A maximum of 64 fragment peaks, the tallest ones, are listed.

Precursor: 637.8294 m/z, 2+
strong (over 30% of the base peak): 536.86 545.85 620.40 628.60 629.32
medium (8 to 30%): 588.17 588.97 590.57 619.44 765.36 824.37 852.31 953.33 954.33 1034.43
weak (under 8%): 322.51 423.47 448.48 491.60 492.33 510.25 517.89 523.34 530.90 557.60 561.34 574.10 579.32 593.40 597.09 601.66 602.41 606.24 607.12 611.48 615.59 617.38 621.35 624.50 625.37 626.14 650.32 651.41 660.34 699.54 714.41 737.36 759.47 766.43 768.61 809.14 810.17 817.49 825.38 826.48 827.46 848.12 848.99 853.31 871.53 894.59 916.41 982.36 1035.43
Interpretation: ALHTSGFLASDR [high, 99%]
Modifications: none
Molecular formula: C55H87N17O18
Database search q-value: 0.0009
Organism: Bemisia tabaci
Residues whose order the peaks leave open: A1-L2, G6-F7, L8-R12
Marked peaks:
492.33 b5-H2O
510.25 b5
536.86 y10-H2O²⁺
545.85 y10²⁺
561.34 y5
628.60 prec-H2O²⁺
714.41 b7
765.36 y7
766.43 y7+i
852.31 y8
853.31 y8+i
953.33 y9
954.33 y9+i

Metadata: The sample under study is from Bemisia tabaci. Adults ground in liquid nitrogen, TCA-acetone precipitation, urea solubilisation, DTT reduction, MMTS blocking, trypsin digestion, SPE desalting; nanoLC C18 on LTQ Orbitrap Velos, top-10 DDA, triplicate injections with blanks. Recorded for this sample: material: whole adult insects; medium: cotton seedlings. Proteolytic enzyme: trypsin. Spectrometer: LTQ Orbitrap Velos. MS2 resolution: low (0.5 m/z tolerance).